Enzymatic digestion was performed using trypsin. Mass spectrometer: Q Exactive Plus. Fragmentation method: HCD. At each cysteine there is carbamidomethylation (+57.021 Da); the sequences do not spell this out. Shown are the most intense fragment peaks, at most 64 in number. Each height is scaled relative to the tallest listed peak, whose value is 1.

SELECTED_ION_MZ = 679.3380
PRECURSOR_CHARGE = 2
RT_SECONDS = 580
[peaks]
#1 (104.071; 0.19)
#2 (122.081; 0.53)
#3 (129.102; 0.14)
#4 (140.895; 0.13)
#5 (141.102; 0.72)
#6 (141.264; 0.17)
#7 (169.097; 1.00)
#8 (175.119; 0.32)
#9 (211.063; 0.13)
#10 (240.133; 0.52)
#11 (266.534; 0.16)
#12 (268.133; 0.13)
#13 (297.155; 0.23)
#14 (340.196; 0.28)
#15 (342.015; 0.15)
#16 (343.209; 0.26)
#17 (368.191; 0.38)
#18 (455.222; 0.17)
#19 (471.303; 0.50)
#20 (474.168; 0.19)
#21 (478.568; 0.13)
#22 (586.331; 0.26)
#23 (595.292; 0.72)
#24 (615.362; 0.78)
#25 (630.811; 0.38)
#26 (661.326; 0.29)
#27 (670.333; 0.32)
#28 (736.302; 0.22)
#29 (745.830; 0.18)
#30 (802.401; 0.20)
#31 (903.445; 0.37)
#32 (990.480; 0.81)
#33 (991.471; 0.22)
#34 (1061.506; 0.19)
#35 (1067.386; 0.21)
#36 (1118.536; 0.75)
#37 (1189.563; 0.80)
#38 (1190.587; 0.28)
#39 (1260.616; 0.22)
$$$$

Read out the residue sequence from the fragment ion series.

The uncharged mass of the precursor at m/z 679.3380 (2+) is 1356.661 Da.

The y-ion series, read from the C-terminus, with a start of 19.018 (water plus a proton):
y1 175.119: +156.101 = R
y3 343.209: +168.090 = a gap (could be A + P, in either order)
y4 471.303: +128.094 = K
y5 586.331: +115.028 = D
y7 802.401: +216.070 = a gap (could be D + T, or E + S, in either order)
y8 903.445: +101.044 = T
y9 990.480: +87.035 = S
y10 1061.506: +71.026 = A
y11 1118.536: +57.030 = G
y12 1189.563: +71.027 = A
y13 1260.616: +71.053 = A
Delta mass, final y ion to intact peptide (MH+): 97.05 = P

The b ions, taken from the N-terminus, build up from a proton (1.007):
b2 169.097: +168.090 = a gap (could be A + P, in either order)
b3 240.133: +71.036 = A
b4 297.155: +57.022 = G
b5 368.191: +71.036 = A
b6 455.222: +87.031 = S

Result: PAAGAST{216.070}DK{168.090}R, incomplete where a mass is shown.

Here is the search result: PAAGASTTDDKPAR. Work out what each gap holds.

TD accounts for the 216.070 gap (calc. 216.075).
PA accounts for the 168.090 gap (calc. 168.090).
Peptide mass: 1356.663 Da (calculated).

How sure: confident, 99%
Matched peaks: 141.102 [a2] | 169.097 [b2] | 175.119 [y1] | 240.133 [b3] | 297.155 [b4] | 340.196 [a5] | 343.209 [y3] | 368.191 [b5] | 455.222 [b6] | 471.303 [y4] | 586.331 [y5] | 595.292 [y12++] | 630.811 [y13++] | 670.333 [parent-H2O++] | 802.401 [y7] | 903.445 [y8] | 990.480 [y9] | 1061.506 [y10] | 1118.536 [y11] | 1189.563 [y12] | 1260.616 [y13]